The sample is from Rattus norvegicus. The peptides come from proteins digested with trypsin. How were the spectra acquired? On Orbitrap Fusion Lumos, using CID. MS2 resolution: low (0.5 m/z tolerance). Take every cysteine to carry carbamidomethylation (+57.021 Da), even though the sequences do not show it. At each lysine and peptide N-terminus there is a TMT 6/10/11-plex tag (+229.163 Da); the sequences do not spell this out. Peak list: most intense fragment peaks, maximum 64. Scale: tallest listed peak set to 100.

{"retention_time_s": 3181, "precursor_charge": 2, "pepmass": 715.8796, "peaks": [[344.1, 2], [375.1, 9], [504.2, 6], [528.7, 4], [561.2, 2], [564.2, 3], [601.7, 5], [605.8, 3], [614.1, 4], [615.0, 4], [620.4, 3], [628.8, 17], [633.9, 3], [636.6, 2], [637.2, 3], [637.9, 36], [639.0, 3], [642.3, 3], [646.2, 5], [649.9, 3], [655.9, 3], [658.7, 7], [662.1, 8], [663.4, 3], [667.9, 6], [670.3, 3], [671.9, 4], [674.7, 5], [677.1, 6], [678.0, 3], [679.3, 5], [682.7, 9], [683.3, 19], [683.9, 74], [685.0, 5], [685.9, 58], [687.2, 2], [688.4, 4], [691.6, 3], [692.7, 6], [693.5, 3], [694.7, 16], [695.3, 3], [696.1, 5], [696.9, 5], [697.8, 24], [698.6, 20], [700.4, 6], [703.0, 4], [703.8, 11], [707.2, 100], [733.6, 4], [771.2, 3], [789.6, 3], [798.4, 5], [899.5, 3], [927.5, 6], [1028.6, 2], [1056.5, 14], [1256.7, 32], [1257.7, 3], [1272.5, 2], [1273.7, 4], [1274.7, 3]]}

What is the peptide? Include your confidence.
NQGLREEAER [high]

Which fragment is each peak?
375.1 = y3 +AER, 504.2 = y4 +E, 344.1 = b1 +N, 642.3 = b4 +QGL, 798.4 = b5 +R, 927.5 = b6 +E, 1056.5 = b7 +E, 1256.7 = b9 +AE, 628.8 = b9^2, 899.5 = a6, 707.2 = precursor-H2O^2, 1257.7 = b9+i